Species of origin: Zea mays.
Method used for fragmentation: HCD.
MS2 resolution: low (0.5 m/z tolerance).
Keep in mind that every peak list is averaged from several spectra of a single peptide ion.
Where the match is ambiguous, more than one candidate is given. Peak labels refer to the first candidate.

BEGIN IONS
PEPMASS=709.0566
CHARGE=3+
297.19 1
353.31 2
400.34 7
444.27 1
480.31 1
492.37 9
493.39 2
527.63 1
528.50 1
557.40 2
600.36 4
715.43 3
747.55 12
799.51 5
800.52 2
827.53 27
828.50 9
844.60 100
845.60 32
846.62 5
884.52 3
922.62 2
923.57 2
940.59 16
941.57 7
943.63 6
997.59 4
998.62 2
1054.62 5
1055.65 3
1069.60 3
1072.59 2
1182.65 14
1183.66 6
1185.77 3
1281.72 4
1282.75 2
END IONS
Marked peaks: y4 = 492.37 | y4 isotope = 493.39 | b5 = 600.36 | y7 = 747.55 | a7 = 799.51 | b7 = 827.53 | b7 isotope = 828.50 | y8 = 844.60 | y8 isotope = 845.60 | b8-NH3 = 923.57 | b8 = 940.59 | b8 isotope = 941.57 | y9 = 943.63 | b9 = 997.59 | b9 isotope = 998.62 | b10 = 1054.62 | b10 isotope = 1055.65 | b11 = 1182.65 | b11 isotope = 1183.66 | y12 = 1185.77 | b12 = 1281.72 | b12 isotope = 1282.75
Proposed sequence: LSFHDNIIGGQVPAALGFLR (prob. 99%)
Modified residues: none; Molecular formula: C98H153N27O26; Matched intensity: 88%; Stretches of unproven order: L1-D5, N6-I7, A14-L16, G17-R20